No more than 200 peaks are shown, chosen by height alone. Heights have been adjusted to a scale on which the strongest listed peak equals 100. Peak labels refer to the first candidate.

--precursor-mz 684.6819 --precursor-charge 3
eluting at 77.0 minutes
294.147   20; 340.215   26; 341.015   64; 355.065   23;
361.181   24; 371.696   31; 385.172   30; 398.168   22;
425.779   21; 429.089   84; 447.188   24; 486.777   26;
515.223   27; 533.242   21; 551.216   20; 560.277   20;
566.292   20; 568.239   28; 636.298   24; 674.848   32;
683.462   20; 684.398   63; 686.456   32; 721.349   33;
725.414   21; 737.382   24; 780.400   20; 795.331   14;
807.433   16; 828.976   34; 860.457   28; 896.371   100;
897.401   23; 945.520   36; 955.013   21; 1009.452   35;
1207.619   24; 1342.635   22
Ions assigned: y3 = 361.181 | y7 = 795.331 | y7++ = 398.168 | y8 = 896.371 | y9 = 1009.452 | b4 = 447.188 | b5 = 560.277
Match: M[+15.9949]LADILSVLALTM[+15.9949]SAEGER
How sure: highly likely
Mods: oxidation on M1 and oxidation on M13
Intensity explained: 21%
Backbone bonds with an ion: 6 of 18
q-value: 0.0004
Order taken from the database: M1-D4, L6-A10, M13-E16, G17-R19

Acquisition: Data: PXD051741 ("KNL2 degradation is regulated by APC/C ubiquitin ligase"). Organism of origin: Arabidopsis thaliana. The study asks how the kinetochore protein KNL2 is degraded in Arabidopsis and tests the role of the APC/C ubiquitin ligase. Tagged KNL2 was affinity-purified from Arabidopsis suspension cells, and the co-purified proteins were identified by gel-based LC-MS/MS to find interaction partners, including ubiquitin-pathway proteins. Protein digestion was performed with trypsin. Instrument for these spectra: maXis.